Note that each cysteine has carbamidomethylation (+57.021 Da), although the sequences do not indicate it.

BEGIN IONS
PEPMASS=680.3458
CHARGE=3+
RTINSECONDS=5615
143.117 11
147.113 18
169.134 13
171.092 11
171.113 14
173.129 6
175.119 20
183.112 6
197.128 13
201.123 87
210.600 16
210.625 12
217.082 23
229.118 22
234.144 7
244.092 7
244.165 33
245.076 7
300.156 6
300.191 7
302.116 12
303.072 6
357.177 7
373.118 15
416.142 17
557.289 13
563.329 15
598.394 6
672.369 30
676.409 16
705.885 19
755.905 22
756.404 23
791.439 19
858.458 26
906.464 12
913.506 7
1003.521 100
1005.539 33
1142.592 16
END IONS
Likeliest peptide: DENGLPVATHFSVPTEGLR
Match confidence: 90%
PTMs: none; Formula: C89H139N25O30; Precursor error: +1.8 ppm; Explained intensity: 26%; Precursor neutral mass: 2038.016 Da
Fragment ions: 175.12: y1, 217.08: a2, 245.08: b2, 300.16: internal-EGL, 416.14: b4, 672.37: y6, 755.91: y14(2+), 756.40: y14(2+) 13C, 1005.54: y9, 1142.59: y10

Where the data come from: Sample details: organism: human gut metagenome; material: feces. The protease used was trypsin. Note that the instrument was Q Exactive HF.